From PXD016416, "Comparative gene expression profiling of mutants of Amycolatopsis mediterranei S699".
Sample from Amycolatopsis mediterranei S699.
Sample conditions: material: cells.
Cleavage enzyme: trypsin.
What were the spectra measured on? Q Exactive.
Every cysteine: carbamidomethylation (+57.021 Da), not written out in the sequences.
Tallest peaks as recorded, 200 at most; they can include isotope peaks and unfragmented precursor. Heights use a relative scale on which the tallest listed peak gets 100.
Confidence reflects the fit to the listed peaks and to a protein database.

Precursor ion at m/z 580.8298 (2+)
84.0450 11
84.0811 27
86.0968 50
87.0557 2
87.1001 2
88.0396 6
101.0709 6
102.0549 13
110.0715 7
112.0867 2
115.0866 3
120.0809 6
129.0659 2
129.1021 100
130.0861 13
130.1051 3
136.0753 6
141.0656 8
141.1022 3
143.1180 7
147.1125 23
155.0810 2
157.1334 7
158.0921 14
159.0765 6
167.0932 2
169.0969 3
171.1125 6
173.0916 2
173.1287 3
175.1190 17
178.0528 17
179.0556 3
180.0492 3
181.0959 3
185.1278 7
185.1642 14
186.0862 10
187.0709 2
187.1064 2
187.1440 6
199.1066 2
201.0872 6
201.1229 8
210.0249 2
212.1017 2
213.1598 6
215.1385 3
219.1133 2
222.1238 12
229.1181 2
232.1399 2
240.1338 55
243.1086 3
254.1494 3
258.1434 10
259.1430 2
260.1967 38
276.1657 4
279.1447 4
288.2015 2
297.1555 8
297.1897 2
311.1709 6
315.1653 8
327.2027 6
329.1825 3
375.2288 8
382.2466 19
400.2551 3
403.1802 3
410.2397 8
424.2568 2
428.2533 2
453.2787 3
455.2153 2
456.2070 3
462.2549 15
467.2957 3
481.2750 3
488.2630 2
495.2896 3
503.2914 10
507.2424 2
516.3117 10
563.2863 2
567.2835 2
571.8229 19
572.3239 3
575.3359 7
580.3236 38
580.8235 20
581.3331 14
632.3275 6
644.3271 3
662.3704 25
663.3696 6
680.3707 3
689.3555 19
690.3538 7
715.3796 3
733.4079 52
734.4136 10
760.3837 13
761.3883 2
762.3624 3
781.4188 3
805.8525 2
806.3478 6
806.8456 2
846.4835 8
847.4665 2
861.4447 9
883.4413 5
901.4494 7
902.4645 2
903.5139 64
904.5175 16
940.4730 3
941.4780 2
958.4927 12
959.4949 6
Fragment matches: 84.0450 = immonium E-H2O, 84.0811 = immonium K-NH3, 86.0968 = immonium L/I, 87.1001 = immonium L/I isotope, 88.0396 = immonium D, 102.0549 = a1, 129.1021 = y1-H2O, 130.0861 = y1-NH3, 130.1051 = y1-H2O isotope, 141.0656 = internal AS-H2O, 143.1180 = internal GI-CO, 147.1125 = y1, 157.1334 = internal IA-CO, 159.0765 = internal AS, 171.1125 = internal GI, 173.1287 = internal SI-CO, 185.1278 = internal IA, 201.1229 = internal SI, 229.1181 = internal DL, 240.1338 = b2-H2O, 258.1434 = b2, 260.1967 = y2, 297.1555 = b3-H2O, 315.1653 = b3, 329.1825 = internal GIAS, 375.2288 = y3, 400.2551 = a4, 403.1802 = internal SISD, 410.2397 = b4-H2O, 428.2533 = b4, 462.2549 = y4, 481.2750 = b5-H2O, 516.3117 = y10++, 571.8229 = precursor-H2O++, 572.3239 = precursor-H2O++ isotope, 575.3359 = y5, 662.3704 = y6, 663.3696 = y6 isotope, 733.4079 = y7, 734.4136 = y7 isotope, 846.4835 = y8, 883.4413 = b9-H2O, 901.4494 = b9, 903.5139 = y9, 904.5175 = y9 isotope
Proposed peptide: EKGIASISDLK
Estimated confidence: 0.99
Chemical formula: C50H89N13O18; Calculated monoisotopic mass: 1159.6449 Da; Error: +0.2 ppm; Explained intensity: 61%; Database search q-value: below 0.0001; Protein: Glycine/betaine ABC transporter periplasmic protein (RAM_02250, A0A9R0NQU1); Organism: Amycolatopsis mediterranei; Measured neutral mass: 1159.645 Da; Order not fixed by the main ion series: none